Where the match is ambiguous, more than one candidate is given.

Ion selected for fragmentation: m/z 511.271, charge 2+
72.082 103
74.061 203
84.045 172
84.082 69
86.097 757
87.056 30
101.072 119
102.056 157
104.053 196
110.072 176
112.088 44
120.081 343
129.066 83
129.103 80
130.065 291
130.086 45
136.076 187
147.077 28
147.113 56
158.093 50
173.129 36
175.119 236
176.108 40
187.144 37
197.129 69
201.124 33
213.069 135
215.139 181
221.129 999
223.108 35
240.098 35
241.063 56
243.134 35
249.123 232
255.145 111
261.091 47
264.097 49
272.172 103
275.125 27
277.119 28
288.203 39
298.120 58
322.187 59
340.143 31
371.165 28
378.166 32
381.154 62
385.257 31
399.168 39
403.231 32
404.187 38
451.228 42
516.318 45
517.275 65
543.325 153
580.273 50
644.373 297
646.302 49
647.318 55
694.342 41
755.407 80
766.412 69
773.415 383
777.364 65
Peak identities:
- 221.13: a2
- 86.10: immonium L/I
- 773.42: y7
- 120.08: immonium F
- 644.37: y6
- 175.12: y1
- 249.12: b2
- 74.06: a1
- 215.14: int. TL
- 84.05: immonium E-H2O
- 102.06: immonium E
- 543.33: y5
- 255.15: y2-NH3
- 272.17: y2
- 755.41: y7-H2O
- 197.13: int. TL-H2O
- 158.09: y1-NH3
- 112.09: immonium R-NH3
- 187.14: int. TL-CO
- 378.17: b3
- 385.26: y3
- 277.12: int. FE
Plausible peptides:
- TFETGTLPR	99%
Modified residues: none
Molecular formula: C45H72N12O15
Theoretical neutral mass: 1020.5240 Da
Cleavages seen: 6 of 8
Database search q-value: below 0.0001
Neutral mass: 1020.527 Da
Residues whose order the peaks leave open: T1-F2, G5-T6

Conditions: Proteolysis: trypsin. Fragmentation method: HCD.